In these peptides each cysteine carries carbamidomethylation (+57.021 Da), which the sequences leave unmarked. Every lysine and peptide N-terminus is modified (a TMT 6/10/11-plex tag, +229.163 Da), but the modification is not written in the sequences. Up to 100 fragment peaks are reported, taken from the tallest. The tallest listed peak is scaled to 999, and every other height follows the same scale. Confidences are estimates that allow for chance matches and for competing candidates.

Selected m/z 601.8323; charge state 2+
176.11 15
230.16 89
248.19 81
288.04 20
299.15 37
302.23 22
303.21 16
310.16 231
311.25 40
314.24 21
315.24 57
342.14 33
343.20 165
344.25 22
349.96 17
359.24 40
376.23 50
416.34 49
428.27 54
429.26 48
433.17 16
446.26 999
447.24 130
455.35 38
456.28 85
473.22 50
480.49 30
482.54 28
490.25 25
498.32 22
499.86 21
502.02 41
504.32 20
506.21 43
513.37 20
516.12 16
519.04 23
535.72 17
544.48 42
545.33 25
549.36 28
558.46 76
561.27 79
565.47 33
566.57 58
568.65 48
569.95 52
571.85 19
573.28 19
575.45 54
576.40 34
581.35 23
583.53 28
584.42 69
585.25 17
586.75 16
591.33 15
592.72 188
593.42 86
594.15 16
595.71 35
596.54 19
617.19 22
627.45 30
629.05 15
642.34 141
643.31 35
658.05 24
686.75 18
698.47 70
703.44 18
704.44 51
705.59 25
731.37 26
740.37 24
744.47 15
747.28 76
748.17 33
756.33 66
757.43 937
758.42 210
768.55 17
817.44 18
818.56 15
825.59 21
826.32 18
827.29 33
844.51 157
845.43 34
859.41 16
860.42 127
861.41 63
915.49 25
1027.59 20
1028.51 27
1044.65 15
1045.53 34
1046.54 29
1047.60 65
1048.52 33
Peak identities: {"359.24": "y3 +PSR", "446.26": "y4 +S", "561.27": "y5 +D", "747.28": "y7 +GE", "860.42": "y8 +I", "343.20": "b1 +I", "456.28": "b2 +I", "513.37": "b3 +G", "642.34": "b4 +E", "757.43": "b5 +D", "844.51": "b6 +S", "1028.51": "b8 +PS", "342.14": "y3-NH3", "315.24": "a1", "592.72": "precursor-H2O++", "447.24": "y4 M+1", "643.31": "b4 M+1", "748.17": "y7 M+1", "758.42": "b5 M+1", "845.43": "b6 M+1", "861.41": "y8 M+1"}
Possible peptides:
  IIGEDSPSR (secure, 99%)
Monoisotopic mass: 1201.6506 Da | Precursor error: -0.4 ppm | Intensity explained: 57% | Bonds covered: 7 of 8 | Protein: Nuclear receptor corepressor 2 (NCOR2, Q9Y618) | Protein positions: 1246-1254 | Taxon: Homo sapiens | Precursor neutral mass: 1201.650 Da | Residues the ladder does not order: P7-S8

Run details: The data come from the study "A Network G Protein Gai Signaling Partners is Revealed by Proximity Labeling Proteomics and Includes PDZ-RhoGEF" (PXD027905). The sample material stems from Homo sapiens. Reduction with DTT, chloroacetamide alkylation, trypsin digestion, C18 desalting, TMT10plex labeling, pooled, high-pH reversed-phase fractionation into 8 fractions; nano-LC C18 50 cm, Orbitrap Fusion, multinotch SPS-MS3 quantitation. The proteins underwent trypsin digestion. MS instrument: Orbitrap Fusion | fragmentation: CID. Fragment m/z values are accurate only to about 0.5.